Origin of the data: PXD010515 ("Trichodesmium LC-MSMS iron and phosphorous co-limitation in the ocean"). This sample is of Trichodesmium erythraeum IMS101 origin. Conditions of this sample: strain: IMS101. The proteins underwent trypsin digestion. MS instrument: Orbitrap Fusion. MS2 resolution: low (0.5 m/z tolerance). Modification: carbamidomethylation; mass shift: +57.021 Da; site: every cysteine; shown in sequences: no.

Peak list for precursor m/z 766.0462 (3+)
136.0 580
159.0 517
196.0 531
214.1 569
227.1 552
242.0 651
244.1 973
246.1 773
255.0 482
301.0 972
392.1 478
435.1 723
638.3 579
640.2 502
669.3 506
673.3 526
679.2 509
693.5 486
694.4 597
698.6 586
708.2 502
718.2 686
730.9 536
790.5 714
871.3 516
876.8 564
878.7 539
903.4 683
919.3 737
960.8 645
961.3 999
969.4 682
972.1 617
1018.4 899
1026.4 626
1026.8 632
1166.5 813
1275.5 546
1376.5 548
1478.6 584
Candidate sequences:
1. DQGIYEITTGSLVSYPHPYR - 90%
Modifications: none
Elemental formula: C104H154N26O33
Calculated monoisotopic mass: 2295.1172 Da
Precursor mass error: -0.2 ppm
Matched intensity: 33%
Bonds covered: 8 of 19
Organism: Trichodesmium erythraeum
Observed mass: 2295.117 Da
Stretches of unproven order: D1-Q2, I4-T8, G10-L12, S14-Y15, P16-H17, P18-R20
Marked peaks: 244.1: b2, 301.0: b3, 1018.4: y8, 919.3: y7, 435.1: y3, 1026.8: y18(2+), 136.0: Y immonium, 638.3: y11(2+), 1376.5: y12, 1275.5: y11, 669.3: y5, 640.2: b12(2+)